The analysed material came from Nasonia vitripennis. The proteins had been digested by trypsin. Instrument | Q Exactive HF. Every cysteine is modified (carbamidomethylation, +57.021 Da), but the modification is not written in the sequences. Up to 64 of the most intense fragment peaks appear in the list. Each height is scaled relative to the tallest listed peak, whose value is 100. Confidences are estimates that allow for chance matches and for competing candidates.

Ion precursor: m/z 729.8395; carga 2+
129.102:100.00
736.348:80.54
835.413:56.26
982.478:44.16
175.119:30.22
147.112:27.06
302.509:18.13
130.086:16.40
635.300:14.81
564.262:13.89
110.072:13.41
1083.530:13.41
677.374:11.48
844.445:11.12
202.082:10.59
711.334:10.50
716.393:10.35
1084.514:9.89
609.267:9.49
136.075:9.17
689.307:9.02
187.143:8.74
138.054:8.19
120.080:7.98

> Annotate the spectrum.
* 147.112 = y1 +K
* 564.262 = y5
* 635.300 = y6 +A
* 736.348 = y7 +T
* 835.413 = y8 +V
* 982.478 = y9 +F
* 1083.530 = y10 +T
* 129.102 = y1-H2O
* 130.086 = y1-NH3
* 202.082 = internal SN
* 120.080 = imm. F

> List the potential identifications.
SSNSTFVTASENSK (99%)

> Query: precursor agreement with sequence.
Calc. m/z 729.8390, error +0.7 ppm.

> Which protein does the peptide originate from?
Uncharacterized protein (A0A7M7GDW4), residues 313 to 326.

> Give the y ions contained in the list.
y1, y5, y6, y7, y8, y9 and y10.

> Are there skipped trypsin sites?
No.